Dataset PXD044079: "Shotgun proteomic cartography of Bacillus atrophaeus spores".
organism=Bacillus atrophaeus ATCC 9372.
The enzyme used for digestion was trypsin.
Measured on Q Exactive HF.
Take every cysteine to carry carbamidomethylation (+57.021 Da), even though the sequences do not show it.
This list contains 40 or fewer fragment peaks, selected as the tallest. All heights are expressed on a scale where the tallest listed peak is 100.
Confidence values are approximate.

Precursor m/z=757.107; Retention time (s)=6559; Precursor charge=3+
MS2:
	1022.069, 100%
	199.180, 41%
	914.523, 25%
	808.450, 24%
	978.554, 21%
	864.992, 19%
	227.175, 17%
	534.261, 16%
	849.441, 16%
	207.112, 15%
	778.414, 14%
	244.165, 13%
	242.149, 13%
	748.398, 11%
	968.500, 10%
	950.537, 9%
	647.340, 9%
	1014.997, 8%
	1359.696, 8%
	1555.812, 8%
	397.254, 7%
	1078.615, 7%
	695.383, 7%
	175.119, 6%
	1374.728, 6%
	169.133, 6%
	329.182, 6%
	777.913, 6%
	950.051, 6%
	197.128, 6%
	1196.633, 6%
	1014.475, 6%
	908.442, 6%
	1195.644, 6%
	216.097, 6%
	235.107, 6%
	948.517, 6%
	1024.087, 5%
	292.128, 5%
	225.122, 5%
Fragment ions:
| m/z | ion |
|---|---|
| 175.12 | y1 |
| 534.26 | y5 |
| 647.34 | y6 |
| 748.40 | y7 |
| 849.44 | y8 |
| 948.52 | y9 |
| 808.45 | y15++ |
| 864.99 | y16++ |
| 914.52 | y17++ |
| 950.05 | y18++ |
| 978.55 | y19++ |
| 1022.07 | y20++ |
| 1078.62 | y21++ |
| 227.18 | b2 |
| 199.18 | a2 |
| 169.13 | internal-PV-CO |
| 197.13 | internal-PV |
| 216.10 | internal-SGA |
| 329.18 | internal-LSGA |
Leading candidate: LLSGAVIPRPVAFVTTLSSANR - confident
Mods: none; Chemical formula: C102H173N29O29; Monoisotopic mass: 2268.2954 Da; Share of listed intensity explained: 67%; Taxon: Bacillus atrophaeus; Order not fixed by the main ion series: P8-F13, S18-N21